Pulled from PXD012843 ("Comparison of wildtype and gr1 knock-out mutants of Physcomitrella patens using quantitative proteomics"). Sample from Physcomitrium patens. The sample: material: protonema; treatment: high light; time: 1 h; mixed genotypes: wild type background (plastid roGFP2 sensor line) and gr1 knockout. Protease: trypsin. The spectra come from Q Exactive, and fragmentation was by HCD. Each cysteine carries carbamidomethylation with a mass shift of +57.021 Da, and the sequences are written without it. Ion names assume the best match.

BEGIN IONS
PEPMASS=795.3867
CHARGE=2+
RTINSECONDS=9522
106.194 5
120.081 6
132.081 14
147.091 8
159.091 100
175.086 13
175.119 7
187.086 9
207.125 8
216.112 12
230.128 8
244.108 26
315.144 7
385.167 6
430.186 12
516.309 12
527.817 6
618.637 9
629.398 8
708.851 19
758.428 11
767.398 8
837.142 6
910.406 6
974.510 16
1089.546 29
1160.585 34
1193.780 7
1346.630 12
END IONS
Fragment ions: [(175.119, "y1 +R"), (516.309, "y4 +EVI"), (629.398, "y5 +I"), (758.428, "y6 +E"), (974.510, "y8 +SE"), (1089.546, "y9 +D"), (1160.585, "y10 +A"), (244.108, "b2 +GW"), (430.186, "b3 +W"), (216.112, "a2"), (159.091, "W immonium")]
First choice: GWWADSEEIEVIR (prob. 0.99)
Elemental formula: C72H104N18O23; Calculated monoisotopic mass: 1588.7522 Da; Precursor mass error: +4.2 ppm; Explained intensity: 63%; Bond coverage: 8 of 12; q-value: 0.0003; From protein: Protein kinase domain-containing protein (LOC112272735, A0A7I4BJF5); Location: 563-575; Organism: Physcomitrium patens; Measured neutral mass: 1588.759 Da